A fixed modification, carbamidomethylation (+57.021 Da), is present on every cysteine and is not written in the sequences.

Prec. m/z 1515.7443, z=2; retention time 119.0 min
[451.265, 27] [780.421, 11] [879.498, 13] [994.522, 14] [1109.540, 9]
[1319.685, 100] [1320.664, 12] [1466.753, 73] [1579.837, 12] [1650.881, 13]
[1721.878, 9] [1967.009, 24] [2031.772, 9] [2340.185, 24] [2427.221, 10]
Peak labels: 451.265: y3, 780.421: y6, 879.498: y7, 994.522: y8, 1109.540: y9, 1319.685: y11, 1466.753: y12, 1579.837: y13, 1650.881: y14, 1721.878: y15, 1967.009: y18, 2340.185: y21, 2427.221: y22
Candidate: ATIGNM[Oxidation]SPEFGSTAAIFPIDDVTLDYLR [90%]
Modified residues: oxidation on M6
Theoretical neutral mass: 3029.4692 Da
Precursor error: +1.6 ppm
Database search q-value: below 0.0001
Observed mass: 3029.474 Da
Order not shown by the fragments: A1-M6, P8-F10, G11-T13, P18-I19, T23-D25, Y26-R28

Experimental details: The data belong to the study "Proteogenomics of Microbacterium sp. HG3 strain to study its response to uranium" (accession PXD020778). The sample under study is from Microbacterium sp. The sample: strain: HG3. Protease: trypsin. The instrument was Q Exactive HF.